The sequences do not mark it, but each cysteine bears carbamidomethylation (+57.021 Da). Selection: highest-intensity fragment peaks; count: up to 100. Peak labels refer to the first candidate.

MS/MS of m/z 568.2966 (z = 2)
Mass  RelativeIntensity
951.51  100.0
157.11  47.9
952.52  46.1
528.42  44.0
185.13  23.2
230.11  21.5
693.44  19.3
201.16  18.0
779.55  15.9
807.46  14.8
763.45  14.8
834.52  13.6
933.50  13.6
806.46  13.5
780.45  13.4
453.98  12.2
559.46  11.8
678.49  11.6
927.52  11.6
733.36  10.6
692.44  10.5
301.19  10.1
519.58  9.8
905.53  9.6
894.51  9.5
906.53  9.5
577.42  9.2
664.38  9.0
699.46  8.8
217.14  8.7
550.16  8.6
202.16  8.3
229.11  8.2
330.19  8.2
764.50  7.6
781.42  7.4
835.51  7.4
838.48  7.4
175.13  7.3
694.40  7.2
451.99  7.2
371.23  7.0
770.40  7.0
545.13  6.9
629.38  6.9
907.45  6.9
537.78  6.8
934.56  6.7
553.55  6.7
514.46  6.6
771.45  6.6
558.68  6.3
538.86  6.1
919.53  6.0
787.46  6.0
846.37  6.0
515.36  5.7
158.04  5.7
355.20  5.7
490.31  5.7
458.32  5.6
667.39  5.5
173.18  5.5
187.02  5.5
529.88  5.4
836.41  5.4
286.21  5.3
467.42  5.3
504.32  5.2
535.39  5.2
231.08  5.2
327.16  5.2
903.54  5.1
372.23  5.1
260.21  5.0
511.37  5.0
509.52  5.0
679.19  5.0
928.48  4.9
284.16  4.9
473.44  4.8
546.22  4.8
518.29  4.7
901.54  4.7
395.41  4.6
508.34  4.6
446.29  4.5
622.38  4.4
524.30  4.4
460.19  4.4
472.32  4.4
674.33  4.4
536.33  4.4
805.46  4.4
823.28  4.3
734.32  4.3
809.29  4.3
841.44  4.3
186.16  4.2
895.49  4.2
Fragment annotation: a2 at 157.11 | b2 at 185.13 | y2 at 260.21 | b5 at 458.32 | y4-H2O at 472.32 | y4 at 490.31 | y5 at 577.42 | y6 at 678.49 | y7 at 779.55 | y8 at 894.51 | y8 M+1 at 895.49 | y9-H2O at 933.50 | y9 at 951.51 | y9 M+1 at 952.52
Ranking: {"ALGDTTSTEIK": "99%"}
Modified residues: none | Chemical formula: C47H82N12O20 | Measured neutral mass: 1134.579 Da | Order not fixed by the main ion series: A1-L2, T8-E9, I10-K11

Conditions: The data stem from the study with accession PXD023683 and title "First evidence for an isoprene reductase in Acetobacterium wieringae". Conditions of this sample: organism: enrichment culture (Acetobacterium wieringae and Comamonas sp.); material: cells; medium: H2/bicarbonate minimal medium; treatment: isoprene; time: 10 days. Protein digestion was performed with trypsin. Mass spectrometer Orbitrap Fusion Lumos, fragmentation HCD. Fragment masses are of low resolution, good to about 0.5 m/z.